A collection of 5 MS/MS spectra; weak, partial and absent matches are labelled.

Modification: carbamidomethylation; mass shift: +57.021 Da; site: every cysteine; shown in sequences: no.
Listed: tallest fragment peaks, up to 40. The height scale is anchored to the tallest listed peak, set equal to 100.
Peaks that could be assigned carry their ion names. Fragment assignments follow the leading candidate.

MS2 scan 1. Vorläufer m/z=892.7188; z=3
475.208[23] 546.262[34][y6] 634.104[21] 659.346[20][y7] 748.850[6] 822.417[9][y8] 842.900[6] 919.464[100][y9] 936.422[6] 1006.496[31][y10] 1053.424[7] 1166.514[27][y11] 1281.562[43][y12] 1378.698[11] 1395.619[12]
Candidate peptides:
1) S[+79.9663]VSSM[+15.9949]SEFESLLDCSPYLAGGDAR at M+2 | long shot, 20%
2) SVSS[+79.9663]M[+15.9949]SEFESLLDCSPYLAGGDAR at M+2 | long shot, 20%
3) SVS[+79.9663]SM[+15.9949]SEFESLLDCSPYLAGGDAR at M+2 | long shot, 15%
4) SVSSM[+15.9949]SEFES[+79.9663]LLDCSPYLAGGDAR at M+2 | long shot, 15%
Localization is not certain.
Neutral mass: 2675.135 Da (M+2 peak)

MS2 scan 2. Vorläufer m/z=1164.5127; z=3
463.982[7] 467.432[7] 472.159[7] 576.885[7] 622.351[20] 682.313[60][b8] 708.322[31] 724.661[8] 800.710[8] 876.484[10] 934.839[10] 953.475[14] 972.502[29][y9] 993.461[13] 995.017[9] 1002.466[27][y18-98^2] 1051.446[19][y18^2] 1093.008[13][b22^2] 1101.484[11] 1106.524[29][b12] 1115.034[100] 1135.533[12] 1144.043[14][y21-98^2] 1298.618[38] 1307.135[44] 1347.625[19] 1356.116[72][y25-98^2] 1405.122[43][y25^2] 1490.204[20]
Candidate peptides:
1) GGQGDPAVPAQQPADPSTPERQS[+79.9663]S[+79.9663]PSGSEQLVR at M+1 | long shot, 20%
2) GGQGDPAVPAQQPADPS[+79.9663]TPERQSS[+79.9663]PSGSEQLVR at M+1 | long shot, 15%
3) GGQGDPAVPAQQPADPST[+79.9663]PERQSS[+79.9663]PSGSEQLVR at M+1 | long shot, 15%
Localization is not certain.
Neutral mass: 3490.516 Da (M+1 peak)

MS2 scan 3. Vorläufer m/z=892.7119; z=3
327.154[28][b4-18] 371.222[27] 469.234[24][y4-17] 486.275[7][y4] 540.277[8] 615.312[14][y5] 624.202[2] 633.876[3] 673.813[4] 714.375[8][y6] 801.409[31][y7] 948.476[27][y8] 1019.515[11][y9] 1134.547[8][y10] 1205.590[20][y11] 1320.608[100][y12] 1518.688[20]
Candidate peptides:
1) MAAAAAAAGDS[+79.9663]DSWDADAFSVEDPVR | likely, 65%
2) MAAAAAAAGDSDS[+79.9663]WDADAFSVEDPVR | long shot, 25%
Localization is not certain.
Neutral mass: 2675.114 Da

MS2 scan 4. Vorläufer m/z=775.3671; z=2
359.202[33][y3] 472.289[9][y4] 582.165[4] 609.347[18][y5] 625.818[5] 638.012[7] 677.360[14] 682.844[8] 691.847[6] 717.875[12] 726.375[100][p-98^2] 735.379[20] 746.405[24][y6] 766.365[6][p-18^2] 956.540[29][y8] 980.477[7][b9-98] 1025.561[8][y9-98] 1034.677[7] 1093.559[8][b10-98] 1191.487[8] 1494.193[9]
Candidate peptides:
1) PSQNS[+79.9663]PIHHIPSR | very likely, 85%
2) PS[+79.9663]QNSPIHHIPSR | long shot, 10%
Localization is not certain.
Chemical formula: C63H101N22O22P; Error: -0.1 ppm; Explained intensity: 71%; Neutral mass: 1548.720 Da

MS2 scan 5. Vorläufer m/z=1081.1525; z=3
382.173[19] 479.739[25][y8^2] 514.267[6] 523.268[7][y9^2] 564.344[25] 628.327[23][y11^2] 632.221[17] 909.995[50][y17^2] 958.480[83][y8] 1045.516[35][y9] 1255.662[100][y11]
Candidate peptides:
1) EM[+15.9949]EEEEEEEQDPGKPALPLSPEDLESLR | toss-up, 60%
Neutral mass: 3240.436 Da

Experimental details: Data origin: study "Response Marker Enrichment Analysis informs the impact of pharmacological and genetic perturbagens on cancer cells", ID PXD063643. Sampled organism(s): Homo sapiens. Digested with trypsin. MS/MS acquired on Q Exactive.